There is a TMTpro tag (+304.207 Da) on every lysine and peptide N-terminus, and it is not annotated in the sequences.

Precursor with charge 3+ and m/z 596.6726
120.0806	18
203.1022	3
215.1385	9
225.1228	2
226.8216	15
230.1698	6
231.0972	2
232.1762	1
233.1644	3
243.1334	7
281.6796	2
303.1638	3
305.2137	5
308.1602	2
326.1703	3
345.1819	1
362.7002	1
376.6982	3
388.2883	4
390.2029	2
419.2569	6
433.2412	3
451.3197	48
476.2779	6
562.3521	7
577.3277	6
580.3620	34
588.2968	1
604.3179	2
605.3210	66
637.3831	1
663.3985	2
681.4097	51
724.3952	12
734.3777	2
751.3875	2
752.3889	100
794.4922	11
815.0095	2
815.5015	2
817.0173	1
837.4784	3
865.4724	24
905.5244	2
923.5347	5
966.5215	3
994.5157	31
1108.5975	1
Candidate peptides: {"NGEFIEITEK": "99%"}
Formula: C68[13C]14H132N14[15N]4O25
Calculated mass: 1786.9962 Da
Error: -0.1 ppm
Explained intensity: 89%
Bonds covered: 9 of 9
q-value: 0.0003
Measured neutral mass: 1786.996 Da
Order not fixed by the main ion series: none
Peak labels: 120.0806 (immonium F); 203.1022 (int. TE-CO); 215.1385 (int. IT); 225.1228 (int. IE-H2O); 231.0972 (int. TE); 243.1334 (int. IE); 281.6796 (y2-H2O++); 305.2137 (tag ion); 390.2029 (int. EFI); 419.2569 (b1); 451.3197 (y1); 476.2779 (b2); 562.3521 (y2-H2O); 577.3277 (a3); 580.3620 (y2); 588.2968 (b3-NH3); 605.3210 (b3); 663.3985 (y3-H2O); 681.4097 (y3); 724.3952 (a4); 734.3777 (b4-H2O); 752.3889 (b4); 794.4922 (y4); 837.4784 (a5); 865.4724 (b5); 905.5244 (y5-H2O); 923.5347 (y5); 966.5215 (a6); 994.5157 (b6)

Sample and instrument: Digest: trypsin. Measurements were performed with Orbitrap Fusion Lumos as the instrument.